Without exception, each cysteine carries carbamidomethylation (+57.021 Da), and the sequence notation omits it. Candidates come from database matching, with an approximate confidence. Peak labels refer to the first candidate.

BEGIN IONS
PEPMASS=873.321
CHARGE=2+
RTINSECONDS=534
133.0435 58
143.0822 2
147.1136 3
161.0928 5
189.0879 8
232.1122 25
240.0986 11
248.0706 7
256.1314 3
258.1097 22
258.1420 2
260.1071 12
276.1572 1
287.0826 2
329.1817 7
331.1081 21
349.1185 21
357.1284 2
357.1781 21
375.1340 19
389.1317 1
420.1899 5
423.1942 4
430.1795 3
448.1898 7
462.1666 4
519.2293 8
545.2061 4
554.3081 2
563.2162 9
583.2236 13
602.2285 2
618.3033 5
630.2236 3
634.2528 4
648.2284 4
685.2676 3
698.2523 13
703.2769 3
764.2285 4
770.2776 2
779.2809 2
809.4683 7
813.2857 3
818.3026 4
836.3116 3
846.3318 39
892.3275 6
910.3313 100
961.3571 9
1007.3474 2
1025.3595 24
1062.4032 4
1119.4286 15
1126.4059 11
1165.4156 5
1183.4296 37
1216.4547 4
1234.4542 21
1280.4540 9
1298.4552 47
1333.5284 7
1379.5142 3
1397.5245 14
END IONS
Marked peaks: 147.1136 y1, 276.1572 y2, 423.1942 y3, 583.2236 y4, 698.2523 y5, 813.2857 y6, 910.3313 y7, 1025.3595 y8, 1126.4059 y9, 1183.4296 y10, 1298.4552 y11, 1397.5245 y12, 779.2809 y13++, 189.0879 b2, 349.1185 b3, 448.1898 b4, 563.2162 b5, 836.3116 b8, 519.2293 y4-CH4SO, 634.2528 y5-CH4SO, 846.3318 y7-CH4SO, 892.3275 y7-H2O, 961.3571 y8-CH4SO, 1007.3474 y8-H2O, 1062.4032 y9-CH4SO, 1119.4286 y10-CH4SO, 1165.4156 y10-H2O, 1234.4542 y11-CH4SO, 1280.4540 y11-H2O, 1333.5284 y12-CH4SO, 1379.5142 y12-H2O, 770.2776 y13-H2O++, 331.1081 b3-H2O, 430.1795 b4-H2O, 545.2061 b5-H2O, 602.2285 b6-H2O, 703.2769 b7-H2O, 818.3026 b8-H2O, 161.0928 a2, 420.1899 a4, 232.1122 internal-CV-CO, 248.0706 internal-SC, 260.1071 internal-CV, 375.1340 internal-CVN(deam), 389.1317 internal-N(deam)GTD, 462.1666 internal-SCVN(deam), 764.2285 internal-PDDCM(ox)E, 133.0435 immonium C(cam)
Top hit: TSCVN(deam)GTDPDDCM(ox)EK (99%)
Modifications: deamidation on N5 and oxidation on M13 | Chemical formula: C65H104N18O32S3 | Intensity explained: 86% | Bonds covered: 13 of 14 | Residues the ladder does not order: T1-S2

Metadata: The digesting enzyme was trypsin. The data were collected using HCD fragmentation.